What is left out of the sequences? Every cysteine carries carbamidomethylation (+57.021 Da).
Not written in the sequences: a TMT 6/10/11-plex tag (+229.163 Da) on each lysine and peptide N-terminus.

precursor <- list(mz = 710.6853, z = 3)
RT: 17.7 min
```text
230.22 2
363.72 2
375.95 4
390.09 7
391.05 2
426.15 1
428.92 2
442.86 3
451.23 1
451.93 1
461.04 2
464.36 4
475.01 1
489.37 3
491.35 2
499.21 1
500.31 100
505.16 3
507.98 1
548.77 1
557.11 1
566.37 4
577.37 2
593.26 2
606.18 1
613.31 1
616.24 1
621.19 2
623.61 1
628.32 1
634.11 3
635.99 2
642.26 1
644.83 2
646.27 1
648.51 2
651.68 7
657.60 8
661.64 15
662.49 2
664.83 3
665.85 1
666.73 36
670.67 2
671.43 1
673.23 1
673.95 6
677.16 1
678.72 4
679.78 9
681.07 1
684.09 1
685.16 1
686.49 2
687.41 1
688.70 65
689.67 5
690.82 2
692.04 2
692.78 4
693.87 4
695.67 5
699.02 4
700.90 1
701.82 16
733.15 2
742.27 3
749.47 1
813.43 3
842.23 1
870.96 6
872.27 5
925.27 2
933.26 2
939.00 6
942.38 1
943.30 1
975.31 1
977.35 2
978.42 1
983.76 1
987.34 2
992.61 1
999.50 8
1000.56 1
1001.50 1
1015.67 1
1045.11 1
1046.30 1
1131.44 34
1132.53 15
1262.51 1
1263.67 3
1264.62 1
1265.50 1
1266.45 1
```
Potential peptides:
#1 RGPGESADPGPFVEDGTGR, 99%
Mods: only the fixed ones
Calculated mass: 2129.0340 Da
Error: +0.0 ppm
Backbone bonds with an ion: 8 of 18
From protein: Caskin-1 (CASKIN1, Q8WXD9)
Residues: 1079-1097
Measured neutral mass: 2129.034 Da
Residues whose order the peaks leave open: R1-E5, S6-A7, P9-G10, P11-F12, G16-R19
Fragment assignments:
ion	m/z
b5++	363.72
y4+	390.09
y4+ isotope	391.05
b7++	442.86
y9++	489.37
b8++	500.31
y5+	505.16
y11++	566.37
b10++	577.37
y6+	634.11
y7+	733.15
b15++	870.96
y9+	977.35
y9+ isotope	978.42
b8+	999.50
b8+ isotope	1000.56
y11+	1131.44
y11+ isotope	1132.53

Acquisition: Derived from Homo sapiens. Conditions of this sample: material: cells (streptavidin-enriched proximity-labeled proteins); genotype: doxycycline-inducible AT1R-APEX overexpression; extract: biotin-streptavidin enrichment; method: TMT multiplexed labeling, Orbitrap. enzyme=trypsin. The experiment used CID for fragmentation. Fragment m/z values are accurate only to about 0.5.